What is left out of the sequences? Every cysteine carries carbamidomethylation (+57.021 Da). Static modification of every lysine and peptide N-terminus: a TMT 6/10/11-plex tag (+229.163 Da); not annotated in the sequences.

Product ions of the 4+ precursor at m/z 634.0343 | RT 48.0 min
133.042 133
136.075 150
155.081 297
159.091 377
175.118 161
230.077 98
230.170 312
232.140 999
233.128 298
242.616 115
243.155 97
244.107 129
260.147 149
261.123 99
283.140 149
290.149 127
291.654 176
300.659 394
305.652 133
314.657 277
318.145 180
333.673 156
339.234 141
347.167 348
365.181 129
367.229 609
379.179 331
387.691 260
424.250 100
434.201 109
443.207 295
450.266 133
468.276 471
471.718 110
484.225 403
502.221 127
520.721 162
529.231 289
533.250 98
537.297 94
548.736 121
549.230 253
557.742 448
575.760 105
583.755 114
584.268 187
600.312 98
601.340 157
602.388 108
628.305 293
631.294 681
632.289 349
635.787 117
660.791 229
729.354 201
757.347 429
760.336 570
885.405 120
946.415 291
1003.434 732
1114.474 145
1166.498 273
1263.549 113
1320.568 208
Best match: HTCEQGDGVGPYGWEFHDGR
P(correct): 99%
Modified residues: only the fixed ones; Calculated monoisotopic mass: 2532.1080 Da; Backbone bonds with an ion: 19 of 19; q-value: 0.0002
Interpreted peaks: immonium C(cam) (133.042), immonium Y (136.075), int GP (155.081), immonium W (159.091), y1 (175.118), int GDG (230.077), cleaved tag (230.170), y2 (232.140), int PY-CO (233.128), y4++ (242.616), int GW (244.107), int PY (261.123), b3-H2O++ (305.652), b3++ (314.657), int GPY (318.145), a1 (339.234), y3 (347.167), b1 (367.229), b4++ (379.179), b5-H2O++ (434.201), b5++ (443.207), b2-H2O (450.266), b2 (468.276), b6++ (471.718), y4 (484.225), y8++ (502.221), b7-NH3++ (520.721), b7++ (529.231), b8-H2O++ (548.736), b8-NH3++ (549.230), b8++ (557.742), y9++ (583.755), a3 (600.312), b3 (628.305), y5 (631.294), b10++ (635.787), y11++ (660.791), a4 (729.354), b4 (757.347), y6 (760.336), b5 (885.405), y7 (946.415), y8 (1003.434), b8 (1114.474), y9 (1166.498), y10 (1263.549), y11 (1320.568)

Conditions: The study's record names Homo sapiens and Mus musculus. Conditions of this sample: method: TMT isobaric labelling, high pH reversed-phase fractionation, nanoLC-MS/MS DDA; fraction: fraction 7. Digestion of the proteins employed trypsin. Fragment ions were generated by HCD.